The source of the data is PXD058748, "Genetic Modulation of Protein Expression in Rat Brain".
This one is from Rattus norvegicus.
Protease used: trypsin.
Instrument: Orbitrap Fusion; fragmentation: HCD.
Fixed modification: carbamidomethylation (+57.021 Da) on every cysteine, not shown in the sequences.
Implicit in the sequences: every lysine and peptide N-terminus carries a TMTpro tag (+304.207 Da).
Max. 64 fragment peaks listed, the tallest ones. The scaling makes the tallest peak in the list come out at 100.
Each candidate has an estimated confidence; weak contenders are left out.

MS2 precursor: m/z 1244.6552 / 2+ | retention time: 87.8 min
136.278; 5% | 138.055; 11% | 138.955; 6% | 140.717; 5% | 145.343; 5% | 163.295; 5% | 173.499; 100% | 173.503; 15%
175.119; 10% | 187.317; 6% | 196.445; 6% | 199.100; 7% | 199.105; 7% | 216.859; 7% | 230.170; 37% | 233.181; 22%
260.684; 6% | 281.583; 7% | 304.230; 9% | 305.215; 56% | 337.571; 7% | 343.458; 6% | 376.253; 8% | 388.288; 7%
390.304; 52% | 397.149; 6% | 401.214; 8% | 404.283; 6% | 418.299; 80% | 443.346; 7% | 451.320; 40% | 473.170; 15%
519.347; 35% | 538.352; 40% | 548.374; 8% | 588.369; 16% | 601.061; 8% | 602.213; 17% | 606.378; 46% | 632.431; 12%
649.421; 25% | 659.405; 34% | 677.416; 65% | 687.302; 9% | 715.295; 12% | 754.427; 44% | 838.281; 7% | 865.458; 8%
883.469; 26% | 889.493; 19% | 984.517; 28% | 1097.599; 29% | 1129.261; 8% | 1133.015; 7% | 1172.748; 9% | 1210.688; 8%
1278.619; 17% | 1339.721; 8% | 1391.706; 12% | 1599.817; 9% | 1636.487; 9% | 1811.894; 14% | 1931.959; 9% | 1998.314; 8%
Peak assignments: 451.320 = y1, 538.352 = y2, 754.427 = y4, 883.469 = y5, 984.517 = y6, 1097.599 = y7, 1210.688 = y8, 1339.721 = y9, 1599.817 = y11, 1811.894 = y13, 418.299 = b1, 519.347 = b2, 606.378 = b3, 677.416 = b4, 889.493 = b6, 1278.619 = b9, 1391.706 = b10, 865.458 = y5-18, 588.369 = b3-18, 659.405 = b4-18, 390.304 = a1, 649.421 = a4, 473.170 = int(PDME), 602.213 = int(PDMEE), 715.295 = int(PDMEEI), 305.215 = tag ion
Sequence: ITSAPDMEEILTESESK
Probability correct: 99%
Not ruled out: nothing close
PTMs: only the fixed ones
Chemical formula: C94[13C]14H180N20[15N]4O39S
Monoisotopic mass: 2487.2911 Da
Error: +1.9 ppm
Bonds covered: 13 of 16
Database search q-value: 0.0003
Source protein: Translin-associated protein X (Tsnax, Q9JHB5)
Location: 77-93
Organism: Rattus norvegicus
Precursor neutral mass: 2487.296 Da
Order not fixed by the main ion series: P5-D6, M7-E8, S14-E15